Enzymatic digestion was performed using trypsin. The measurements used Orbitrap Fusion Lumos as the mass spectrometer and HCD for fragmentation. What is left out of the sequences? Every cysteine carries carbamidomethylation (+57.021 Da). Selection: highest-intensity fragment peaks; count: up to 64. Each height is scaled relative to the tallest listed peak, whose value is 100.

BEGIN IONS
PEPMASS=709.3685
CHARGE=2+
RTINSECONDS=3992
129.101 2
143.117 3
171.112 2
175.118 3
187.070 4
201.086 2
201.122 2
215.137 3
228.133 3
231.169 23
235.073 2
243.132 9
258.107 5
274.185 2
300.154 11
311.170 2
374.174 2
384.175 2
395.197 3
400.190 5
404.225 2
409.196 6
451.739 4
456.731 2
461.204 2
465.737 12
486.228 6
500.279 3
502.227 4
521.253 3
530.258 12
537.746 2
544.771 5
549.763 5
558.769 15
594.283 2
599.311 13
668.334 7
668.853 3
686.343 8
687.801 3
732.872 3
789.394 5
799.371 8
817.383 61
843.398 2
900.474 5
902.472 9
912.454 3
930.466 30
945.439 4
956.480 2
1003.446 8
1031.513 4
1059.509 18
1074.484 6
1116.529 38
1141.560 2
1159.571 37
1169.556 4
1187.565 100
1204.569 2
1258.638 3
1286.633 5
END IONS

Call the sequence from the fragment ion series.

The precursor has m/z 709.3685 and charge 2+, which gives a neutral mass of 1416.722 Da.

The b series goes from the N-terminus, and its starting value is a proton (1.007):
b? 486.228: +485.221 = unidentified residues
b? 599.311: +113.083 = L/I
b? 686.343: +87.032 = S
b? 817.383: +131.040 = M
b? 930.466: +113.083 = L/I
b? 1059.509: +129.043 = E
b? 1116.529: +57.020 = G
b? 1187.565: +71.036 = A
b? 1286.633: +99.068 = V
MH+ - H2O - last b ion: 113.09 = L/I

What the steps support is [gap 485.221]LSMLEGAVL; they leave the rest open. I and L are not distinguished.

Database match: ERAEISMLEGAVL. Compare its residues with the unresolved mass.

- ERAE: calculated 485.223, observed 485.221
Whole peptide: calculated 1416.728 Da, measured 1416.722.

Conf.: 99%
Assignments: internal AV-CO 143.117, internal AV 171.112, internal EG 187.070, internal AE 201.086, internal IS 201.122, internal EI-CO 215.137, internal GAV 228.133, y2 231.169, internal EI 243.132, internal EGA 258.107, internal LEG 300.154, internal MLE 374.174, b7-H2O++ 400.190, b7++ 409.196, b8-H2O++ 456.731, internal EISM 461.204, b8++ 465.737, b4 486.228, b9-H2O++ 521.253, b9++ 530.258, b10-H2O++ 549.763, b10++ 558.769, b11++ 594.283, b5 599.311, b6-H2O 668.334, b6 686.343, b7-H2O 799.371, b7 817.383, a8 902.472, b8-H2O 912.454, b8 930.466, a9 1031.513, b9 1059.509, b10 1116.529, a11 1159.571, b11-H2O 1169.556, b11 1187.565, a12 1258.638, b12 1286.633